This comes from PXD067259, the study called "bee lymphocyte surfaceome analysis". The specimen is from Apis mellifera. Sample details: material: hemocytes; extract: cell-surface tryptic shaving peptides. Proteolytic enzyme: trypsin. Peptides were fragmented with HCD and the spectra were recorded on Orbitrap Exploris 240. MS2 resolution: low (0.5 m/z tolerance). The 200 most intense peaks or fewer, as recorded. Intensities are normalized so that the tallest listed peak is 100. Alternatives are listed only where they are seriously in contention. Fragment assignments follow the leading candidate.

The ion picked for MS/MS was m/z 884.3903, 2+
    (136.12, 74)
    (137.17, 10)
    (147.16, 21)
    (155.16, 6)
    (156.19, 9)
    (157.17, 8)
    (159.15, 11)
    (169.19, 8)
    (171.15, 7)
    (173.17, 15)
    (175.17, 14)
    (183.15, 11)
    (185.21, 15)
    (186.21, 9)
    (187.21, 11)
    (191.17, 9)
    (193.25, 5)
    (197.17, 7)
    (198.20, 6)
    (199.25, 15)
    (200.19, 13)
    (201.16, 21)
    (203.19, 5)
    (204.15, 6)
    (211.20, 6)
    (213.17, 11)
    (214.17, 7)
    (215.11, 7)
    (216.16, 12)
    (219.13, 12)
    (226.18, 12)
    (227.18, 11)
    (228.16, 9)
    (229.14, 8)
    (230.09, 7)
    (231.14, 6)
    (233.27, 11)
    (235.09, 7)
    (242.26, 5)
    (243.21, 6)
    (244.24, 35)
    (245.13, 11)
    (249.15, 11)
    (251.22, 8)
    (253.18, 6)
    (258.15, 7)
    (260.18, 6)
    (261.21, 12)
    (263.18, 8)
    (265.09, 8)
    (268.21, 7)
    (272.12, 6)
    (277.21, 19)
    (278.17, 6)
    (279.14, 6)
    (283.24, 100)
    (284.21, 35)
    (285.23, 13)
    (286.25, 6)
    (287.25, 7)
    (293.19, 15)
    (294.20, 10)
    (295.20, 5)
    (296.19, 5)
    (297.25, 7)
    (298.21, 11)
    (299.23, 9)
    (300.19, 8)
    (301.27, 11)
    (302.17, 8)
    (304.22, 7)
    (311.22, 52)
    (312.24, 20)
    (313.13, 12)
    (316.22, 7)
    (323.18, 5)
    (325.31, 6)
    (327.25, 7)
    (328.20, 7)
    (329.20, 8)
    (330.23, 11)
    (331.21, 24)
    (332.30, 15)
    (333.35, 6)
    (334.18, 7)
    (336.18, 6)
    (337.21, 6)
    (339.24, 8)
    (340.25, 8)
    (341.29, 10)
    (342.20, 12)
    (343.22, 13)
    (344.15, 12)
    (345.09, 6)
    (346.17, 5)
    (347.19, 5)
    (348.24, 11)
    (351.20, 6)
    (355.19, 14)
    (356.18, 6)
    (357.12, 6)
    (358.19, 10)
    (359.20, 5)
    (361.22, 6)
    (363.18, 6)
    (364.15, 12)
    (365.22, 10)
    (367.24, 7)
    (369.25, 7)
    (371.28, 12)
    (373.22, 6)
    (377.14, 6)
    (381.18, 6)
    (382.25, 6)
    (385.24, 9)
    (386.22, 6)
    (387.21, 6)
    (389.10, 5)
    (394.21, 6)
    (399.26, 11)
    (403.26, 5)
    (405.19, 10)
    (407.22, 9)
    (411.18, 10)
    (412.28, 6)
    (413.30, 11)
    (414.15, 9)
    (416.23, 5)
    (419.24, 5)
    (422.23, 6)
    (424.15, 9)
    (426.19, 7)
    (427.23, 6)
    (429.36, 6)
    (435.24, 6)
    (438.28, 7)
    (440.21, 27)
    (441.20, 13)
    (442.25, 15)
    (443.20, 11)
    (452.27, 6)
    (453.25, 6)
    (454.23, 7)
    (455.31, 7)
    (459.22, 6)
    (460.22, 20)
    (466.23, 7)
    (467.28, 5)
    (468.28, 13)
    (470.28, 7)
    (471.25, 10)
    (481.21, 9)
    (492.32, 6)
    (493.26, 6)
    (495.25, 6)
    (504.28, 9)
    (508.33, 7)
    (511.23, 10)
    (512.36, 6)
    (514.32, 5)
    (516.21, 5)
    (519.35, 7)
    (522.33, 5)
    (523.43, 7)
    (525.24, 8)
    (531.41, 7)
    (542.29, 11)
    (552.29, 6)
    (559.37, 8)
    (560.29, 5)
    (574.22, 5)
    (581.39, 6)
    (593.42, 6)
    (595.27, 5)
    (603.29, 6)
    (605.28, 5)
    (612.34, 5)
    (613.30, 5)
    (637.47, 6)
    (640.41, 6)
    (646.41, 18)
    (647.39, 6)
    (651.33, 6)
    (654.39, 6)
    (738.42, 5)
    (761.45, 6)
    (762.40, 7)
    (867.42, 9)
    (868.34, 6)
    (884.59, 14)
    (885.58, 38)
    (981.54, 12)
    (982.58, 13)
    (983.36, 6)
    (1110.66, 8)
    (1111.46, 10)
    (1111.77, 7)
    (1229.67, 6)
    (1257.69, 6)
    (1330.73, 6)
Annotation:
mz,ion
283.24,a2
136.12,immonium Y
311.22,b2
244.24,y2
440.21,b3
331.21,y3
147.16,y1
460.22,y4
646.41,y6
442.25,y4-H2O
293.19,b2-H2O
981.54,y9
226.18,y2-H2O
542.29,y5-NH3
511.23,b4
559.37,y5
1257.69,y11
493.26,b4-H2O
761.45,y7
640.41,b5-H2O
422.23,b3-H2O
647.39,y6 iso1
Rank 1: FYEAFEGYDSVESPK - 99%
Mods: none
Molecular formula: C82H110N16O28
Monoisotopic mass: 1766.7675 Da
Mass error: -0.8 ppm
Share of listed intensity explained: 25%
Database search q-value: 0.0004
Measured neutral mass: 1766.766 Da
Termini: one end was not made by the enzyme
Stretches of unproven order: F1-Y2, F5-E6, G7-Y8